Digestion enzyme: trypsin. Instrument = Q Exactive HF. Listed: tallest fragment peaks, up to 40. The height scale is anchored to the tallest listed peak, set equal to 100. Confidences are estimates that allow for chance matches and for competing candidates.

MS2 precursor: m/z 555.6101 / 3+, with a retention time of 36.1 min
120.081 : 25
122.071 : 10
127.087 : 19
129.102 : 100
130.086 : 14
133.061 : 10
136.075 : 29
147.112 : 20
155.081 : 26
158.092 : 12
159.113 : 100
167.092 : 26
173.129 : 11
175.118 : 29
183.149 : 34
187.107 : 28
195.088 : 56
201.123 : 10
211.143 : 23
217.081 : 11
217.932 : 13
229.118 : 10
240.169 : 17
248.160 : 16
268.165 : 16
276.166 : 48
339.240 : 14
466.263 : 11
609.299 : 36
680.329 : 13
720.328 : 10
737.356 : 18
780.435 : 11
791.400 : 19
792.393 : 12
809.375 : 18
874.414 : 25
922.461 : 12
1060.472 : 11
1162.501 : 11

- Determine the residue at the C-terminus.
  The residue is arginine (R).

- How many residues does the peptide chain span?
  Peptide length = 15 residues.

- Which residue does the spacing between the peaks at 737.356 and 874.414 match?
  The gap is 137.058, which matches histidine (H), residue mass 137.059.

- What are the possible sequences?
  1. HGPIVTADHQGFETR (almost certain, 99%)

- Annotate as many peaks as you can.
  175.118 y1 +R; 276.166 y2 +T; 609.299 y5 +GFE; 737.356 y6 +Q; 874.414 y7 +H; 1060.472 y9 +AD; 195.088 b2 +HG; 791.400 b8; 158.092 y1-NH3; 720.328 y6-NH3; 167.092 a2; 268.165 GPI internal; 120.081 F immonium

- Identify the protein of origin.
  Cytosolic Cu/Zn superoxide dismutase, putative (CNMCM8927_001907, A0AAN6BKR6, Aspergillus lentulus), residues 135 to 149; number of other genes with the same peptide: 2.